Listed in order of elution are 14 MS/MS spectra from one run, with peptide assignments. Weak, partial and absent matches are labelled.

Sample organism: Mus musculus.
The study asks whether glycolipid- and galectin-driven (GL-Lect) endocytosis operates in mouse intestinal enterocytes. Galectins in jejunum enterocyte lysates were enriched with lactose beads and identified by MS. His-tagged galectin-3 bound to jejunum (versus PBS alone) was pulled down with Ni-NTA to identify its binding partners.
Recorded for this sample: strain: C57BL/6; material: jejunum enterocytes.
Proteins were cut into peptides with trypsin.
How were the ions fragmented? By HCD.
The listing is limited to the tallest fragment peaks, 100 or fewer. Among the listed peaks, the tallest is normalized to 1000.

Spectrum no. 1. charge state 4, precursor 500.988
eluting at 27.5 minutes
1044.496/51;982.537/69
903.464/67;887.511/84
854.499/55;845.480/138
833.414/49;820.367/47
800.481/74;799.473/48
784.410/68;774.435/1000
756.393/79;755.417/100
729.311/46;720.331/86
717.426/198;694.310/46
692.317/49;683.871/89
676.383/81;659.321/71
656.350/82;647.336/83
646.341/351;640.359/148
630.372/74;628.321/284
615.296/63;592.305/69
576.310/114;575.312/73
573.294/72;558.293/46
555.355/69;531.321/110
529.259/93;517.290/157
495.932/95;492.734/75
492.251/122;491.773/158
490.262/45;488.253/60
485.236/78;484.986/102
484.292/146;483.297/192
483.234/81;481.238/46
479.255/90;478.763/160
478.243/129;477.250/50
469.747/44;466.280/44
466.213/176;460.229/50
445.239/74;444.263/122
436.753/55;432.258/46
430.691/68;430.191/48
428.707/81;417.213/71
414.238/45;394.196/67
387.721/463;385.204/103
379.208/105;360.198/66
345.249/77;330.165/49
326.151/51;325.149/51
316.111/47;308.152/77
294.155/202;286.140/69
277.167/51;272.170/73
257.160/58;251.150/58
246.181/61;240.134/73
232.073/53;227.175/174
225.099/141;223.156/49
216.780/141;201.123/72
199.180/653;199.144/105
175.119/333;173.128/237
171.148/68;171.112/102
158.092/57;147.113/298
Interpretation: (+26.02)-HLNSHMNALHQGM(+15.99)QANR
Confidence in the match: outside chance, 35%
Other candidates: another sequence or form [favoured, 65%]
Fragment ions: 175.119 = y1+, 360.198 = y3+, 488.253 = y4+, 692.317 = y6+, 820.367 = y7+, 277.167 = b2+, 478.243 = b4+, 615.296 = b5+, 308.152 = b5++, 430.691 = b7++, 466.213 = b8++, 1044.496 = b9+, 158.092 = y1-NH3+, 460.229 = b4-H2O+, 729.311 = b6-NH3+, 484.986 = parent-CH4SO++++, 485.236 = parent-CH4SO++++ M+1

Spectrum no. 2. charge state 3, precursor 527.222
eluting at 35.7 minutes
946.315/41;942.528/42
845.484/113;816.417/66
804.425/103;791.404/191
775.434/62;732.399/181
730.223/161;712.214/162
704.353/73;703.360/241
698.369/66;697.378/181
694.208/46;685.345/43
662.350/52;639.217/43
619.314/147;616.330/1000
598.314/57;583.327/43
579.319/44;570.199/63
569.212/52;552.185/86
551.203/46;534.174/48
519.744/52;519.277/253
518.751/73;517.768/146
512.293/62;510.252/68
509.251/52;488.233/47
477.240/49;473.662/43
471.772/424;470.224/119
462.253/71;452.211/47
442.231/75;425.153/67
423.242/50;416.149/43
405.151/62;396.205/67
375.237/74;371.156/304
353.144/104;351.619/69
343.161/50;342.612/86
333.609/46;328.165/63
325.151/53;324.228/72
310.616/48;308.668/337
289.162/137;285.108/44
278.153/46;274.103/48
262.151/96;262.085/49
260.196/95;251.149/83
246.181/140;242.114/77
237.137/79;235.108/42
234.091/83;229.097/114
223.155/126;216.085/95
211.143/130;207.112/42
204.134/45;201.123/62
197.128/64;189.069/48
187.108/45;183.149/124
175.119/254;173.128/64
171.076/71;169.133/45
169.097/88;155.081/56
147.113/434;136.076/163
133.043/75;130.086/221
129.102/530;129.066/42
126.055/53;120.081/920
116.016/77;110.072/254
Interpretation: (+42.01)-ENHM(+15.99)C(+57.02)FSPGSEVK
Confidence in the match: favoured, 80%
Other candidates: another sequence or form [outside chance, 20%]
Fragment ions: 147.113 = y1+, 246.181 = y2+, 462.253 = y4+, 519.277 = y5+, 616.330 = y6+, 308.668 = y6++, 703.360 = y7+, 570.199 = b4+, 730.223 = b5+, 129.102 = y1-H2O+, 130.086 = y1-NH3+, 598.314 = y6-H2O+, 685.345 = y7-H2O+, 405.151 = b3-H2O+, 552.185 = b4-H2O+, 712.214 = b5-H2O+, 946.315 = b7-H2O+, 473.662 = b7-H2O++, 242.114 = int. SPG, 274.103 = int. GSE, 371.156 = int. PGSE, 470.224 = int. PGSEV, 110.072 = Imm-H, 120.081 = Imm-F, 133.043 = Imm-C(cam)

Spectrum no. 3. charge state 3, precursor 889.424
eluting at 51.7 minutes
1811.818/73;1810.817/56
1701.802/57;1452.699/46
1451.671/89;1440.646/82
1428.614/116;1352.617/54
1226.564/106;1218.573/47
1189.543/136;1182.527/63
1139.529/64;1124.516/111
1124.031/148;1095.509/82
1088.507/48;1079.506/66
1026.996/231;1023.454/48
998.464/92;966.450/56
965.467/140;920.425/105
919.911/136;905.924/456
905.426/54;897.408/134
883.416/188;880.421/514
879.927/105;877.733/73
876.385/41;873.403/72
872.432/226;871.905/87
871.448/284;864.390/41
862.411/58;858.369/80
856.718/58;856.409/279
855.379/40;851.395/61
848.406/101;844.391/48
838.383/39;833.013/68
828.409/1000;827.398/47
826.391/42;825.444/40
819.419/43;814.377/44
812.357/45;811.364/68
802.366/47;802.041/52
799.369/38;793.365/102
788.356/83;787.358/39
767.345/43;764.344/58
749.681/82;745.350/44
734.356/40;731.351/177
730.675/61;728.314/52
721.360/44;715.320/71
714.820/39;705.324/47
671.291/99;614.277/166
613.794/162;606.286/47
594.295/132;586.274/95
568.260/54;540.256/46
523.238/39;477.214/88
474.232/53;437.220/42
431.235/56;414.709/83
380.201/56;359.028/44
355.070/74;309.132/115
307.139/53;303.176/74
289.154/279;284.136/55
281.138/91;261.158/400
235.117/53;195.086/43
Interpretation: (+26.02)-VYMGHGGKPWVSDFNHPHYQAGR
Confidence in the match: favoured, 80%
Other candidates: another sequence or form [outside chance, 20%]
Fragment ions: 303.176 = y3+, 431.235 = y4+, 594.295 = y5+, 731.351 = y6+, 828.409 = y7+, 414.709 = y7++, 965.467 = y8+, 1079.506 = y9+, 540.256 = y9++, 1226.564 = y10+, 613.794 = y10++, 1428.614 = y12+, 714.820 = y12++, 764.344 = y13++, 1810.817 = y15+, 905.924 = y15++, 998.464 = y17++, 1026.996 = y18++, 1095.509 = y19++, 1124.031 = y20++, 749.681 = y20+++, 1189.543 = y21++, 793.365 = y21+++, 289.154 = b2+, 477.214 = b4+, 614.277 = b5+, 671.291 = b6+, 728.314 = b7+, 856.409 = b8+, 1139.529 = b10+, 1440.646 = b13+, 1701.802 = b15+, 851.395 = b15++, 919.911 = b16++, 1182.527 = b20++, 811.364 = y7-NH3+, 848.406 = y14-H2O++, 897.408 = y15-NH3++, 838.383 = b8-H2O+, 261.158 = a2+, 586.274 = a5+, 883.416 = parent-H2O+++, 195.086 = int. GH, 235.117 = int. HP, 284.136 = int. PW, 309.132 = int. GHGG, 380.201 = int. HGGK, 1811.818 = y15+ M+1

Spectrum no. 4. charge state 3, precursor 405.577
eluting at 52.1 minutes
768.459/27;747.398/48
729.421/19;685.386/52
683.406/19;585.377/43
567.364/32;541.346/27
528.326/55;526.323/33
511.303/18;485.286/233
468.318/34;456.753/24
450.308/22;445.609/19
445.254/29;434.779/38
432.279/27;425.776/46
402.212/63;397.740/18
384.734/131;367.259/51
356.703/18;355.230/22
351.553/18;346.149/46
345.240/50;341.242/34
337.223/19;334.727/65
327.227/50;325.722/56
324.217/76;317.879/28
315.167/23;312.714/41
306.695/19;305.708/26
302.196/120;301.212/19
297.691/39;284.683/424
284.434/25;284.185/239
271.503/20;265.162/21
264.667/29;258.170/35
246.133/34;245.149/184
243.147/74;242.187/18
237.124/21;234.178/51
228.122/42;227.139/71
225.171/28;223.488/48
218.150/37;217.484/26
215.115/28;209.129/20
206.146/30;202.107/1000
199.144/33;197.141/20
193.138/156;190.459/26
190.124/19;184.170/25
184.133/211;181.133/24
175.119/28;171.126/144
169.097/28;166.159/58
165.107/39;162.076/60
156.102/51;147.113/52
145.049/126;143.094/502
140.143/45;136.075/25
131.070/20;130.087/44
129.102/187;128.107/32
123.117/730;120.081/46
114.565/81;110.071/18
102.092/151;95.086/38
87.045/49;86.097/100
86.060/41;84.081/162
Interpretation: (+42.01)-ALKIPAM(+15.99)TIAK
Confidence in the match: outside chance, 25%
Other candidates: another sequence or form [favoured, 75%]
Fragment ions: 147.113 = y1+, 218.150 = y2+, 432.279 = y4+, 747.398 = y7+, 227.139 = b2+, 355.230 = b3+, 468.318 = b4+, 129.102 = y1-H2O+, 130.087 = y1-NH3+, 683.406 = y7-CH4SO+, 209.129 = b2-H2O+, 337.223 = b3-H2O+, 450.308 = b4-H2O+, 86.060 = a1+, 199.144 = a2+, 84.081 = Imm-K-NH3, 86.097 = Imm-L/I

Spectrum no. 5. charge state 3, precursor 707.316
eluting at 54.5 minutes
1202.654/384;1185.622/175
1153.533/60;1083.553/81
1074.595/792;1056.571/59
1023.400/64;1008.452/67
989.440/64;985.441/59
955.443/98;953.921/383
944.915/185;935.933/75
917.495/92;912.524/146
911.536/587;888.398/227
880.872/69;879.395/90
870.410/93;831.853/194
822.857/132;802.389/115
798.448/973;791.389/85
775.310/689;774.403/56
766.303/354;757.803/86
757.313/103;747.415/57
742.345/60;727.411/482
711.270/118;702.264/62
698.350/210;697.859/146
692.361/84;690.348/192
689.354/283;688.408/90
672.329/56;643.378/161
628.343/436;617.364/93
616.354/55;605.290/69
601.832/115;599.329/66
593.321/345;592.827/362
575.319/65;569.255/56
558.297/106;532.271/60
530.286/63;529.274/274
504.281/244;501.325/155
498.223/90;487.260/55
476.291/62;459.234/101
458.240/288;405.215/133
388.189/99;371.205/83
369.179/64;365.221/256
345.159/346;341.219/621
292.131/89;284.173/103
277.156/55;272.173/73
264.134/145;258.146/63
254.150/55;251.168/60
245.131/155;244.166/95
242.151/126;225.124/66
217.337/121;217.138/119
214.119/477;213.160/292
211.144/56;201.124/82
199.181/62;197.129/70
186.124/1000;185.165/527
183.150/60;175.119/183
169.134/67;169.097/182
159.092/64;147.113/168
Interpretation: NVMLLPVGSADDGAHSQNEK, carrying a calcium ion in place of two protons (+37.947 Da) at an undetermined site
Confidence in the match: uncertain, 40%
Other candidates: another sequence or form [uncertain, 60%]
Fragment ions: 147.113 = y1+, 605.290 = y5+, 742.345 = y6+, 870.410 = y8+, 1023.400 = y9+, 775.310 = y15++, 831.853 = y16++, 888.398 = y17++, 953.921 = y18++, 214.119 = b2+, 345.159 = b3+, 458.240 = b4+, 258.146 = y2-H2O+, 766.303 = y15-H2O++, 822.857 = y16-H2O++, 879.395 = y17-H2O++, 944.915 = y18-H2O++, 186.124 = a2+, 254.150 = int. PVG

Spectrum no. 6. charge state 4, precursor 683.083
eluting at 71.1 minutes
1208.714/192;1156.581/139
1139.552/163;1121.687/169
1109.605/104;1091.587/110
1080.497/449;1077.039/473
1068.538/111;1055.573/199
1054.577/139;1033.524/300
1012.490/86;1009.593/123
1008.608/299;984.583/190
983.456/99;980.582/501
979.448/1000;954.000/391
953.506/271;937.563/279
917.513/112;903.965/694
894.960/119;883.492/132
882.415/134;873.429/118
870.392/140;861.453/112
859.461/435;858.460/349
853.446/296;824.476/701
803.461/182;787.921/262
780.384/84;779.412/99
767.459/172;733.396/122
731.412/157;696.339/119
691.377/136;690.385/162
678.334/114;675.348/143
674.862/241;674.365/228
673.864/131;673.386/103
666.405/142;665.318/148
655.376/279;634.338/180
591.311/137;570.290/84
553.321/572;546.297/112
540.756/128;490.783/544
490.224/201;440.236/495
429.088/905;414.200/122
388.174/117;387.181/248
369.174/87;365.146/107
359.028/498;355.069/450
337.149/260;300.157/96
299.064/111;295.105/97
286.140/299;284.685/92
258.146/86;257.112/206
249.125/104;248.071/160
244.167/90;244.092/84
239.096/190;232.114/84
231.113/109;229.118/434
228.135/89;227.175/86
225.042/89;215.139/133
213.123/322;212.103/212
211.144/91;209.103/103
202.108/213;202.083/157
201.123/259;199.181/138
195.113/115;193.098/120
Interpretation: (+42.01)-AVSGGYSC(+57.02)VTMGGDHSLAIGTIIGHAR
Confidence in the match: favoured, 75%
Other candidates: another sequence or form [outside chance, 25%]
Fragment ions: 440.236 = y4+, 553.321 = y5+, 666.405 = y6+, 767.459 = y7+, 824.476 = y8+, 937.563 = y9+, 1008.608 = y10+, 1121.687 = y11+, 1208.714 = y12+, 673.386 = y13++, 787.921 = y16++, 853.446 = y17++, 903.965 = y18++, 953.506 = y19++, 1033.524 = y20++, 1077.039 = y21++, 213.123 = b2+, 300.157 = b3+, 414.200 = b5+, 779.412 = y16-NH3++, 894.960 = y18-H2O++, 1068.538 = y21-NH3++, 195.113 = b2-H2O+, 202.083 = int. SGG, 365.146 = int. SGGY, 954.000 = y19++ M+1

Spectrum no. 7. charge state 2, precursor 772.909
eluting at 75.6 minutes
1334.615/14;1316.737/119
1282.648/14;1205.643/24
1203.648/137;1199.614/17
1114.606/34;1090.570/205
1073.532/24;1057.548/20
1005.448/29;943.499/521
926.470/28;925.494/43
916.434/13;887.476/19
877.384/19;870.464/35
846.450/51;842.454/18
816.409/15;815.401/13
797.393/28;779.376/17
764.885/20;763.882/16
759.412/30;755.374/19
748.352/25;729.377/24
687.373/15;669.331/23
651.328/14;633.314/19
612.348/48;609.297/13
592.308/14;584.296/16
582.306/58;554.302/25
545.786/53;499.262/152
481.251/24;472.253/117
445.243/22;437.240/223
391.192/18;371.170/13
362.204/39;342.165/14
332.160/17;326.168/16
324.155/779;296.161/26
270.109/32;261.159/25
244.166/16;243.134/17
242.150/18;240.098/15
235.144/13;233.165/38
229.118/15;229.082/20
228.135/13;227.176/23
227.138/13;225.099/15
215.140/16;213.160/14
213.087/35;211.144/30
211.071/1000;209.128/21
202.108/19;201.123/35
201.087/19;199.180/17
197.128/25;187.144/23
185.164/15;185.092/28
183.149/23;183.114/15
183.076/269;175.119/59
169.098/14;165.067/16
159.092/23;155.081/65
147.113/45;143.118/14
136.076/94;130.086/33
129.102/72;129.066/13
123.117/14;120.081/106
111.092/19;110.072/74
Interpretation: (+42.01)-DAILFPSFIHSQK
Confidence in the match: outside chance, 35%
Other candidates: (+42.01)-DALLFPSFIHSQK [outside chance, 35%]; another sequence or form [outside chance, 30%]
The I/L forms fit the peaks equally well.
Fragment ions for the leading candidate: 147.113 = y1+, 362.204 = y3+, 499.262 = y4+, 612.348 = y5+, 759.412 = y6+, 846.450 = y7+, 943.499 = y8+, 472.253 = y8++, 1090.570 = y9+, 545.786 = y9++, 1203.648 = y10+, 1316.737 = y11+, 229.082 = b2+, 342.165 = b3+, 592.308 = b10++, 129.102 = y1-H2O+, 130.086 = y1-NH3+, 481.251 = y4-H2O+, 925.494 = y8-H2O+, 926.470 = y8-NH3+, 1073.532 = y9-NH3+, 211.071 = b2-H2O+, 324.155 = b3-H2O+, 437.240 = b4-H2O+, 201.087 = a2+, 185.092 = int. PS, 199.180 = int. IL-CO, 225.099 = int. HS, 227.176 = int. IL, 233.165 = int. LF-CO, 261.159 = int. LF, 332.160 = int. FPS, 445.243 = int. LFPS, 582.306 = int. PSFIH, 669.331 = int. PSFIHS, 110.072 = Imm-H, 120.081 = Imm-F

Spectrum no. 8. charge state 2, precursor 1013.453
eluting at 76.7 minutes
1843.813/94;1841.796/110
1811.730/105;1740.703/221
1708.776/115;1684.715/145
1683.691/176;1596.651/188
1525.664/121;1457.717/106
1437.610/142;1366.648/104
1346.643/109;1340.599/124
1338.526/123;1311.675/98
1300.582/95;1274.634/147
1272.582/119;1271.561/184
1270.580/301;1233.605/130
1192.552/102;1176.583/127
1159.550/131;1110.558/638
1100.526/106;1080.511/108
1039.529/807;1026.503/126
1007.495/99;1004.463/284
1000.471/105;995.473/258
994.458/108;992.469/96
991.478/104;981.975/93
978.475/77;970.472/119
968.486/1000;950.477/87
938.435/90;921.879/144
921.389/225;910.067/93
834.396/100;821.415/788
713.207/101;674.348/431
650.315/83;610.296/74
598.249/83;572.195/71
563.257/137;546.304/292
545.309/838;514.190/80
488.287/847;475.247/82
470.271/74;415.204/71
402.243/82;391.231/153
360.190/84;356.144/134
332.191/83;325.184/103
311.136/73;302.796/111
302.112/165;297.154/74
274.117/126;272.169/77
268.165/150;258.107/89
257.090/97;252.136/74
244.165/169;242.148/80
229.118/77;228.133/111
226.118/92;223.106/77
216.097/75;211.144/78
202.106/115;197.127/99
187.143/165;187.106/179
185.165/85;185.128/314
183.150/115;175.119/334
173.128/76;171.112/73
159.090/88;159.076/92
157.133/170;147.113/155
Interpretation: LATGSD(-18.01)DNC(+57.02)AAFFEGPPFK
Confidence in the match: uncertain, 40%
Other candidates: LATGSDD(-18.01)NC(+57.02)AAFFEGPPFK [uncertain, 40%]; LATGS(-18.01)DDNC(+57.02)AAFFEGPPFK [outside chance, 5%]
These differ only in where the modification sits.
Fragment ions for the leading candidate: 147.113 = y1+, 391.231 = y3+, 488.287 = y4+, 545.309 = y5+, 674.348 = y6+, 821.415 = y7+, 968.486 = y8+, 1039.529 = y9+, 1110.558 = y10+, 1270.580 = y11+, 1596.651 = y14+, 1683.691 = y15+, 1740.703 = y16+, 1841.796 = y17+, 921.389 = y17++, 185.128 = b2+, 470.271 = y4-H2O+, 950.477 = y8-H2O+, 1366.648 = y12-H2O+, 268.165 = b3-H2O+, 325.184 = b4-H2O+, 157.133 = a2+, 1004.463 = parent-H2O++, 159.076 = int. TG, 252.136 = int. GPP

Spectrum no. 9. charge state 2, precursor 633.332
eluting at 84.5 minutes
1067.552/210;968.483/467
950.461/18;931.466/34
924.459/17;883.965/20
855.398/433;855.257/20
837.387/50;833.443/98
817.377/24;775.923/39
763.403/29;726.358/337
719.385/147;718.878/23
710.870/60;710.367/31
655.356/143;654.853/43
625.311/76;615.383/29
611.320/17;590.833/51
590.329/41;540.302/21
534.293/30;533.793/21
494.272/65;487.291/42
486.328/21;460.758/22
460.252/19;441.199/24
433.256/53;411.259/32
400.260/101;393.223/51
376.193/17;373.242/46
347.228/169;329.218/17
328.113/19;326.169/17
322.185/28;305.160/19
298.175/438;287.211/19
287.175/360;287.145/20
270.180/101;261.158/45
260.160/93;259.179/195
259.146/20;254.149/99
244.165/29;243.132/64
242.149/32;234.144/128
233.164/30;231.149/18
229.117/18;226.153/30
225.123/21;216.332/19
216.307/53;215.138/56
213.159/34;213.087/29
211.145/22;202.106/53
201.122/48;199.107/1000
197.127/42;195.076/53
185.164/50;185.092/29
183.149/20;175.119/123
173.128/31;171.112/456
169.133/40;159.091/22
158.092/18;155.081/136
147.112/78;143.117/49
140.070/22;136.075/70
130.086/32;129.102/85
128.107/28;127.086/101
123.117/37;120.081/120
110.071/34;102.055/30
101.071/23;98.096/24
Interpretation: (+26.02)-TAVLETMTAFR
Confidence in the match: probable, 85%
Other candidates: another sequence or form [outside chance, 15%]
Modifications: an acetaldehyde adduct on the N-terminus
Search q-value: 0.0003
Fragment ions: 175.119 = y1+, 322.185 = y2+, 393.223 = y3+, 494.272 = y4+, 625.311 = y5+, 726.358 = y6+, 855.398 = y7+, 968.483 = y8+, 1067.552 = y9+, 199.107 = b2+, 298.175 = b3+, 411.259 = b4+, 540.302 = b5+, 158.092 = y1-NH3+, 305.160 = y2-NH3+, 376.193 = y3-NH3+, 837.387 = y7-H2O+, 171.112 = a2+, 270.180 = a3+, 185.164 = int. VL-CO, 213.159 = int. VL, 215.138 = int. LE-CO, 225.123 = int. LE-H2O, 243.132 = int. LE, 102.055 = Imm-E, 120.081 = Imm-F

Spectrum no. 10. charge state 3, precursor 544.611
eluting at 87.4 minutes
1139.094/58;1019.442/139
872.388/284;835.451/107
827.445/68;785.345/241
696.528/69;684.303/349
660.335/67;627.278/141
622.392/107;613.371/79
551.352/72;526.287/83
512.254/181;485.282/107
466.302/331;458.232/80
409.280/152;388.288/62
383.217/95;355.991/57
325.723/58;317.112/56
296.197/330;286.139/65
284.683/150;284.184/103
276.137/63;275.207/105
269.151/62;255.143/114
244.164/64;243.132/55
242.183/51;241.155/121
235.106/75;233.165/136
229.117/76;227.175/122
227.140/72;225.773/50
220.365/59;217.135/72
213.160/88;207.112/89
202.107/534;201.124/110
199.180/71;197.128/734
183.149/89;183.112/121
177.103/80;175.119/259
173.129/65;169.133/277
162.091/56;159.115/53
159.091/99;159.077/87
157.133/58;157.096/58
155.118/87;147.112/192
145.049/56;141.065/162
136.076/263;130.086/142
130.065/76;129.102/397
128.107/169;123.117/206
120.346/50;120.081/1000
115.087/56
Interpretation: (+26.02)-LGVLGFFSTGDEHAR
Confidence in the match: probable, 90%
Modifications: an acetaldehyde adduct on the N-terminus
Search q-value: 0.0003
Fragment ions: 175.119 = y1+, 383.217 = y3+, 512.254 = y4+, 627.278 = y5+, 684.303 = y6+, 785.345 = y7+, 872.388 = y8+, 1019.442 = y9+, 197.128 = b2+, 296.197 = b3+, 409.280 = b4+, 466.302 = b5+, 613.371 = b6+, 169.133 = a2+, 129.102 = int. GV-CO, 141.065 = int. TG-H2O, 157.096 = int. GV, 159.077 = int. TG, 207.112 = int. FS-CO, 213.160 = int. VL, 235.106 = int. FS, 120.081 = Imm-F

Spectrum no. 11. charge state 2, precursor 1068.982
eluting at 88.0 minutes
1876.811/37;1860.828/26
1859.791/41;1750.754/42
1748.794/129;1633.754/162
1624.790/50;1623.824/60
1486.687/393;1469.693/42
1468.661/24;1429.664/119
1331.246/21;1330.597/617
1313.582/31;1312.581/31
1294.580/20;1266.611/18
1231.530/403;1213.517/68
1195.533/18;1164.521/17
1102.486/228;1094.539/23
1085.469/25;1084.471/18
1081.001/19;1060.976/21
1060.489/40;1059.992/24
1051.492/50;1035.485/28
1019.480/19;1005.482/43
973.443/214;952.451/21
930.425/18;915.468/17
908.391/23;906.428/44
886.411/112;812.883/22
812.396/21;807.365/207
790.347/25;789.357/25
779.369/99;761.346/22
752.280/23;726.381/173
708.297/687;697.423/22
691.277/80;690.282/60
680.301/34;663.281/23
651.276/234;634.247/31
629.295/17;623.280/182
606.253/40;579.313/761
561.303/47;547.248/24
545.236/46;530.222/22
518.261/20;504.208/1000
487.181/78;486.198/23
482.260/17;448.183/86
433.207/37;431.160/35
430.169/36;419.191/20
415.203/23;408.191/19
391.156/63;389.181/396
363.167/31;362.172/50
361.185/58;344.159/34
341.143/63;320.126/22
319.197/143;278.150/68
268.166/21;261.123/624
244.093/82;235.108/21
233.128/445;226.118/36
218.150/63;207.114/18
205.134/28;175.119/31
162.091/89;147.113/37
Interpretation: (+26.02)-YAQDFGVVEESC(+57.02)FPYTAK
Confidence in the match: favoured, 70%
Other candidates: another sequence or form [outside chance, 30%]
Fragment ions: 147.113 = y1+, 218.150 = y2+, 319.197 = y3+, 482.260 = y4+, 579.313 = y5+, 726.381 = y6+, 886.411 = y7+, 973.443 = y8+, 1102.486 = y9+, 1231.530 = y10+, 1330.597 = y11+, 1429.664 = y12+, 1486.687 = y13+, 1633.754 = y14+, 1748.794 = y15+, 261.123 = b2+, 389.181 = b3+, 504.208 = b4+, 651.276 = b5+, 708.297 = b6+, 807.365 = b7+, 906.428 = b8+, 1035.485 = b9+, 1164.521 = b10+, 561.303 = y5-H2O+, 1084.471 = y9-H2O+, 1085.469 = y9-NH3+, 1213.517 = y10-H2O+, 1312.581 = y11-H2O+, 486.198 = b4-H2O+, 487.181 = b4-NH3+, 634.247 = b5-NH3+, 690.282 = b6-H2O+, 691.277 = b6-NH3+, 789.357 = b7-H2O+, 162.091 = a1+, 233.128 = a2+, 361.185 = a3+, 623.280 = a5+, 680.301 = a6+, 779.369 = a7+, 244.093 = int. QD, 320.126 = int. DFG, 344.159 = int. PYT-H2O, 362.172 = int. PYT, 408.191 = int. FPY, 419.191 = int. DFGV, 433.207 = int. PYTA, 448.183 = int. QDFG, 1313.582 = y11-H2O+ M+1

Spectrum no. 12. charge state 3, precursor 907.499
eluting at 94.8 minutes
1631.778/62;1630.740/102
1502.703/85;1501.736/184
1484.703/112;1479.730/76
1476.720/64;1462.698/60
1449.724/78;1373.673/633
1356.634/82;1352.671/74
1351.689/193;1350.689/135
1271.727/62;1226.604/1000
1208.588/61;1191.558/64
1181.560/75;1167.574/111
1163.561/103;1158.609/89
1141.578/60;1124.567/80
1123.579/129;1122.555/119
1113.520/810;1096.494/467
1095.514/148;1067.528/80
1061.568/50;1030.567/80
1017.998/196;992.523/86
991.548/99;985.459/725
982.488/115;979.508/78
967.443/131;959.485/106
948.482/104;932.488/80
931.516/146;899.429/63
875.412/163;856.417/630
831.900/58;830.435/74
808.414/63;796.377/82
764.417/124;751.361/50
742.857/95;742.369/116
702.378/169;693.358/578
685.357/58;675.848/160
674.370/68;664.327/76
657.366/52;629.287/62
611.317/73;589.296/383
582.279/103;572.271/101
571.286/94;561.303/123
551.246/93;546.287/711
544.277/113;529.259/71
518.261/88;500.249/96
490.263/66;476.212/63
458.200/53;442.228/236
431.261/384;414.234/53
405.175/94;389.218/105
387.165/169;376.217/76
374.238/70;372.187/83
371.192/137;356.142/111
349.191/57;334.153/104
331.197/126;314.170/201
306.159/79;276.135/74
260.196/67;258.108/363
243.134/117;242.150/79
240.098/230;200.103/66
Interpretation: no confident match

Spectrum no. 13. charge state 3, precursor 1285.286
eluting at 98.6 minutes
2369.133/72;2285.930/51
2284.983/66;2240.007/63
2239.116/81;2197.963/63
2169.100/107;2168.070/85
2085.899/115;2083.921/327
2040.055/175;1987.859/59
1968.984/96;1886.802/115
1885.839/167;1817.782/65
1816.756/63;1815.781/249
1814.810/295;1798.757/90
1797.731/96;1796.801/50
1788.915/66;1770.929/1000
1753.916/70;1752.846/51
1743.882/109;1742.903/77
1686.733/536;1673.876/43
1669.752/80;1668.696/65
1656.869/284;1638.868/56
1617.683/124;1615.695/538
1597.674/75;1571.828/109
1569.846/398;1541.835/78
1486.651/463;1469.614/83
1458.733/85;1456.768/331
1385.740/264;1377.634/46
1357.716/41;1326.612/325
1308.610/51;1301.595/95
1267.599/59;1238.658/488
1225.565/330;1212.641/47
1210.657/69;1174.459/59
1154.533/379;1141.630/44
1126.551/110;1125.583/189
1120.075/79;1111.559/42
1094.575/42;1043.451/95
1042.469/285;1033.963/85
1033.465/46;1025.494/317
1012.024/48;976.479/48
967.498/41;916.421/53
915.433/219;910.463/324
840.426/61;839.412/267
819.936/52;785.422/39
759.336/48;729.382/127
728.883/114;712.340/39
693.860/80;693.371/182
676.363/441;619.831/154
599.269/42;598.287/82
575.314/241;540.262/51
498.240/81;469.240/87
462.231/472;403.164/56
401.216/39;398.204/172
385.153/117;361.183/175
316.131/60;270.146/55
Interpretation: no peptide assigned

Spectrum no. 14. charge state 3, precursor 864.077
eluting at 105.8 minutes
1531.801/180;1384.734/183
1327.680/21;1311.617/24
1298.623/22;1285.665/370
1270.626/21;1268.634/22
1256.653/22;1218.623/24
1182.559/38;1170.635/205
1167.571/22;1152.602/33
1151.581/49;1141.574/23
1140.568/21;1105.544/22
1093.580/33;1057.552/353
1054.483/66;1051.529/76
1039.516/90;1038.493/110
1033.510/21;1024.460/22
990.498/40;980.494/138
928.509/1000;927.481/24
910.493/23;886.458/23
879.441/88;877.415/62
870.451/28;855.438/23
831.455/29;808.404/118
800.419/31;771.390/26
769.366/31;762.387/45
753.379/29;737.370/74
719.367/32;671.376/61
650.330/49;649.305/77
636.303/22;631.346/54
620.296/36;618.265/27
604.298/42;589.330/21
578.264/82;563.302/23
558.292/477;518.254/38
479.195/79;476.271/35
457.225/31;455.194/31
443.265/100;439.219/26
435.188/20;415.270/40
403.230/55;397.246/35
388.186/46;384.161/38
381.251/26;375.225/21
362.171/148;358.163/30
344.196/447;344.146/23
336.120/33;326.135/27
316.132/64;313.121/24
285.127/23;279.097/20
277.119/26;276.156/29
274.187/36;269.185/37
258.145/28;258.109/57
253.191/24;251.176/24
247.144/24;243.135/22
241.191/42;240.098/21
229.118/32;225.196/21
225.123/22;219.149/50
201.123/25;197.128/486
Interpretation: (+42.01)-ILQSSSEVGYDAM(+15.99)LGDFVNMVEK
Confidence in the match: outside chance, 35%
Other candidates: another sequence or form [favoured, 65%]
Fragment ions: 276.156 = y2+, 375.225 = y3+, 620.296 = y5+, 719.367 = y6+, 1038.493 = y9+, 1151.581 = y10+, 1298.623 = y11+, 269.185 = b2+, 397.246 = b3+, 886.458 = b8+, 258.145 = y2-H2O+, 251.176 = b2-H2O+, 769.366 = b7-H2O+, 241.191 = a2+